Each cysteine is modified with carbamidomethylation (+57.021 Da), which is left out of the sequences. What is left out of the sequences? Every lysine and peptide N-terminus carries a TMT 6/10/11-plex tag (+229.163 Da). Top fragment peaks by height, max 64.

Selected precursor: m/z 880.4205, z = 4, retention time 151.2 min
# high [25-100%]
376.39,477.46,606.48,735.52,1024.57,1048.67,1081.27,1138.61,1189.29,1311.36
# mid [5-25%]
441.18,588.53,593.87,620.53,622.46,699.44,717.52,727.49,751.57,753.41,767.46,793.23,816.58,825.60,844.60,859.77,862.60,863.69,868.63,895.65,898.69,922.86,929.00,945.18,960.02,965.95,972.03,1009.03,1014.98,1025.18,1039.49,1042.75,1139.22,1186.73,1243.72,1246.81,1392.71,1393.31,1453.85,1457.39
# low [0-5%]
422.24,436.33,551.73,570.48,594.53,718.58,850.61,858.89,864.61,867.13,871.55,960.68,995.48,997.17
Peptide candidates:
1) LM[+15.9949]QQLQDLEECREELDTDEYEETK, probability 99%
Molecular formula: C141[13C]8H238N34[15N]2O57S2 | Calculated monoisotopic mass: 3517.6482 Da | Mass error: +1.3 ppm | Explained intensity: 57% | Bonds covered: 13 of 23 | Protein match: Protein LZIC (LZIC, Q8WZA0) | Protein positions: 23-46 | Stretches of unproven order: L1-L5, Q6-R12
Interpreted peaks:
y1+: 376.39
y2+: 477.46
y3-H2O+: 588.53
y3+: 606.48
y8++: 622.46
y4-H2O+: 717.52
y4-H2O+ M+1: 718.58
y4+: 735.52
b5+: 859.77
b12++: 895.65
y5+: 898.69
b13++: 960.02
b14++: 1024.57
b15++: 1081.27
b16++: 1138.61
b17++: 1189.29
y8+: 1243.72
b18++: 1246.81
b19++: 1311.36
b20++: 1392.71
y10-H2O+: 1453.85
b21++: 1457.39

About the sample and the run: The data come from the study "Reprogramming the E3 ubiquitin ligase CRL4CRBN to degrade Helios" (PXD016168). The origin of the sample is Homo sapiens. The sample: run type: fraction series; strain: Jurkat; material: cells; health: T-cell acute lymphoblastic leukemia cell line; time: 4 hours; tmt channels: vehicle (DMSO) x3, ALV1 1 µM, ALV2 1 µM; fraction: 18. Protease used: trypsin. How were the spectra acquired? On Orbitrap Fusion Lumos, using CID. Fragment m/z values are accurate only to about 0.5.